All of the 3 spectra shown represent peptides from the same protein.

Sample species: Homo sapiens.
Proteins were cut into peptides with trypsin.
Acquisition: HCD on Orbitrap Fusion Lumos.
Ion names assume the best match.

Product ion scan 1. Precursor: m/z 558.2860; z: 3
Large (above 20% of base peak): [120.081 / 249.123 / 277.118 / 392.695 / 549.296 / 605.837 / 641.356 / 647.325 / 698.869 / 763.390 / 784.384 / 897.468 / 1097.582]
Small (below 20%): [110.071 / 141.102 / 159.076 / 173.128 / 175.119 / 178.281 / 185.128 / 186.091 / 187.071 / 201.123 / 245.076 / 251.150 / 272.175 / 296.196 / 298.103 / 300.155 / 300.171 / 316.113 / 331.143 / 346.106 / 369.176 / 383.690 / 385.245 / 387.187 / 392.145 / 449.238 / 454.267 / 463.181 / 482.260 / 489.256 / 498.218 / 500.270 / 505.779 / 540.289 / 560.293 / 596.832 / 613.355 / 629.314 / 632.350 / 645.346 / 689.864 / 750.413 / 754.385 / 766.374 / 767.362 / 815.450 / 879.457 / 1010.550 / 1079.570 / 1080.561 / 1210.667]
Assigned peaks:
175.119,y1 +R
489.256,y3 +WQ
560.293,y4 +A
647.325,y5 +S
784.384,y6 +H
392.695,y6++
897.468,y7 +I
449.238,y7++
1010.550,y8 +L
505.779,y8++
1097.582,y9 +S
549.296,y9++
1210.667,y10 +L
605.837,y10++
641.356,y11++ +A
698.869,y12++ +D
763.390,y13++ +E
277.118,b2 +FE
392.145,b3 +D
463.181,b4 +A
629.314,y5-H2O
766.374,y6-H2O
767.362,y6-NH3
383.690,y6-H2O++
879.457,y7-H2O
1079.570,y9-H2O
1080.561,y9-NH3
540.289,y9-H2O++
596.832,y10-H2O++
632.350,y11-H2O++
689.864,y12-H2O++
754.385,y13-H2O++
249.123,a2
159.076,internal SA
173.128,internal LS-CO
185.128,internal AL
187.071,internal DA
201.123,internal LS
245.076,internal ED
251.150,internal IH
298.103,internal EDA-H2O
300.155,internal DAL
316.113,internal EDA
385.245,internal ALSL
387.187,internal DALS
110.071,Imm-H
120.081,Imm-F
Peptide call: FEDALSLIHSAWQR 99%

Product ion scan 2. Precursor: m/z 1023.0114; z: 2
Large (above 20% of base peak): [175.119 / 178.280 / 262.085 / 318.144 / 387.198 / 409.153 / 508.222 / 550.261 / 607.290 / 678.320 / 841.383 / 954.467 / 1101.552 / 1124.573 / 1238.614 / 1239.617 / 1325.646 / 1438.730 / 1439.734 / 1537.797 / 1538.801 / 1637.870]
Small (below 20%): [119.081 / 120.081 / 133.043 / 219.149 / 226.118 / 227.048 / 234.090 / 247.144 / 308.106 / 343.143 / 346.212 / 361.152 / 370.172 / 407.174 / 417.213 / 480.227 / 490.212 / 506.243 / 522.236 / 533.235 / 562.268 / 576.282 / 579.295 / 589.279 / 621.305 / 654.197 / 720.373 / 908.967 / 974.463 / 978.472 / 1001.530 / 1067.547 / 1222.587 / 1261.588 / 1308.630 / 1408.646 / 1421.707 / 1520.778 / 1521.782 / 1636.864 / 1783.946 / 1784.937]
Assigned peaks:
175.119,y1 +R
387.198,y3 +PD
550.261,y4 +Y
678.320,y5 +Q
841.383,y6 +Y
954.467,y7 +L
1067.547,y8 +I
1124.573,y9 +G
1238.614,y10 +N
1325.646,y11 +S
1438.730,y12 +L
1537.797,y13 +V
1636.864,y14 +V
1783.946,y15 +F
262.085,b2 +TC(cam)
409.153,b3 +F
508.222,b4 +V
607.290,b5 +V
720.373,b6 +L
978.472,b9 +SNG
370.172,y3-NH3
533.235,y4-NH3
1308.630,y11-NH3
1421.707,y12-NH3
1520.778,y13-NH3
490.212,b4-H2O
589.279,b5-H2O
234.090,a2
480.227,a4
579.295,a5
219.149,internal FV-CO
247.144,internal FV
308.106,internal C(cam)F
346.212,internal FVV
407.174,internal C(cam)FV
506.243,internal C(cam)FVV
120.081,Imm-F
133.043,Imm-C(cam)
1239.617,y10 isotope
1439.734,y12 isotope
1521.782,y13-NH3 isotope
1538.801,y13 isotope
1637.870,y14 isotope
Peptide call: TC(cam)FVVLSNGILYQYPDR 99%

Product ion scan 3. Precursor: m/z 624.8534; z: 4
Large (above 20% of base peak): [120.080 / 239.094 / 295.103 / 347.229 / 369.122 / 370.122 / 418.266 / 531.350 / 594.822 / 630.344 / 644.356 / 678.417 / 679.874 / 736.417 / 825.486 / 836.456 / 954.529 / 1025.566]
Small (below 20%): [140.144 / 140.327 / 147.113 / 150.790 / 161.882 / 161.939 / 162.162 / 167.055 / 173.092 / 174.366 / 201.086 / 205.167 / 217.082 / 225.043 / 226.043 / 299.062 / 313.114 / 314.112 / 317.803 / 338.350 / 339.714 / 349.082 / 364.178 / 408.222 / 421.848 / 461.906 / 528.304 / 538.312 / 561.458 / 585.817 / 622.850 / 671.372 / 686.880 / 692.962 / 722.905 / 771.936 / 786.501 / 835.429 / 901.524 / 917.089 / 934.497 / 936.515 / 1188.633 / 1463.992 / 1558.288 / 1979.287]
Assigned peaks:
147.113,y1 +K
347.229,y3 +SL
418.266,y4 +A
531.350,y5 +L
678.417,y6 +F
339.714,y6++
825.486,y7 +F
954.529,y8 +E
1025.566,y9 +A
786.501,b6
901.524,b7 +D
1188.633,b10 +TAD
594.822,b10++
644.356,b11++ +V
679.874,b12++ +A
736.417,b13++ +L
771.936,b14++ +A
836.456,b15++ +E
936.515,y8-H2O
528.304,b9-H2O++
585.817,b10-H2O++
173.092,internal TA
201.086,internal AE
217.082,internal DT
120.080,Imm-F
Peptide call: RKQFLLDTADVALAEFFLASLK 99%

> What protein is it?
Pleckstrin homology domain-containing family M member 2 (PLEKHM2, Q8IWE5).

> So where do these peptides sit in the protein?
RKQFLLDTADVALAEFFLASLK (678-699), TCFVVLSNGILYQYPDR (794-810), FEDALSLIHSAWQR (991-1004).

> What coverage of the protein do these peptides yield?
Sequence coverage is 5% (53 of 1019 residues).